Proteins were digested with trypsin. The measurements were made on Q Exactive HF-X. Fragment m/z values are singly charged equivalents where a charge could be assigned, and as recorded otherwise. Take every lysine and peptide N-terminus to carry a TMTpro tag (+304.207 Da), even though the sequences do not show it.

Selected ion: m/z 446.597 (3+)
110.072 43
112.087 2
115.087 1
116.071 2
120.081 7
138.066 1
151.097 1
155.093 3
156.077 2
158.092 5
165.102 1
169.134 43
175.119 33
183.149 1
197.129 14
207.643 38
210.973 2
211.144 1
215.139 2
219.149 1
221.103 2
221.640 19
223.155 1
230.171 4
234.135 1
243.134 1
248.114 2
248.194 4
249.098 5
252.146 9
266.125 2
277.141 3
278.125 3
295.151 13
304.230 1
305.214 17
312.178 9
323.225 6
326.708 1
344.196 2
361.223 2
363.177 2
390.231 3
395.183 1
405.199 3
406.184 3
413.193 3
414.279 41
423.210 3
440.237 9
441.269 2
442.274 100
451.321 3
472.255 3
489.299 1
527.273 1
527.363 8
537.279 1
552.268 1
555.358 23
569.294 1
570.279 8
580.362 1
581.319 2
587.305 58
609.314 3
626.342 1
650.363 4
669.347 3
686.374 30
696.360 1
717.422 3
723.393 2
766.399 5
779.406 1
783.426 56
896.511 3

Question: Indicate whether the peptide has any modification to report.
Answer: No, there is none to report.

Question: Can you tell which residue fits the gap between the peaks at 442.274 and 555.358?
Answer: Delta = 113.084; match: leucine or isoleucine (L/I) (residue mass 113.084).

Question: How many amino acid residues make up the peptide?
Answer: 8 residues long.

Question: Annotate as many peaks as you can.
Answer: 110.072 (imm. H), 112.087 (imm. R-NH3), 120.081 (imm. F), 158.092 (y1-NH3+), 169.134 (int(PV-CO)), 175.119 (y1+), 183.149 (int(LP-CO)), 197.129 (int(PV)), 211.144 (int(LP)), 221.640 (b1++), 266.125 (int(QH)), 295.151 (y2-NH3+), 305.214 (whole tag), 312.178 (y2+), 326.708 (b3++), 344.196 (int(PVF)), 413.193 (int(FQH)), 414.279 (a1+), 423.210 (y3-NH3+), 440.237 (y3+), 442.274 (b1+), 472.255 (int(PVFQ)), 527.363 (a2+), 555.358 (b2+), 569.294 (y4-H2O+), 570.279 (y4-NH3+), 587.305 (y4+), 609.314 (int(PVFQH)), 669.347 (y5-NH3+), 686.374 (y5+), 766.399 (y6-NH3+), 783.426 (y6+), 896.511 (y7+)

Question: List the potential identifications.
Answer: HLPVFQHR (prob. 0.99)

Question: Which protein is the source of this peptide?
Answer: Deaminated glutathione amidase (NIT1, Q86X76), residues 307 to 314.